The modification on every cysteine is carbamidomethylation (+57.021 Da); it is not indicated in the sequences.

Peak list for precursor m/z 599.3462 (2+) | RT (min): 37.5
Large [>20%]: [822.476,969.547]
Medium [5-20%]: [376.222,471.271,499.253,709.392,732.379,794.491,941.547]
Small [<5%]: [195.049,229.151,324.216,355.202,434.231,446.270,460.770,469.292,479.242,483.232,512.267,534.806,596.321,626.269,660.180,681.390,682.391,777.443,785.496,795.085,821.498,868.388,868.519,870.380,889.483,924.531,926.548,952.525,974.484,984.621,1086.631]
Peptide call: LNDRPIIFPL [0.98]
Calculated mass: 1196.6917 Da
Mass error: -11.6 ppm
Share of listed intensity explained: 72%
Backbone bonds with an ion: 5 of 9
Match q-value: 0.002
Peptide ends: one end was not made by the enzyme
Residues whose order the peaks leave open: L1-R4, P9-L10
Peak annotations: y2 at 229.151, y3 at 376.222, b4 at 499.253, b5 at 596.321, b6 at 709.392, b6(2+) at 355.202, b7 at 822.476, b8 at 969.547, b8-NH3 at 952.525, a8 at 941.547

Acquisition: The specimen is from Periconia digitata. The sample: strain: Y3 (CNCM I-4278); material: mycelium. The protease here was trypsin. Acquired on timsTOF Pro.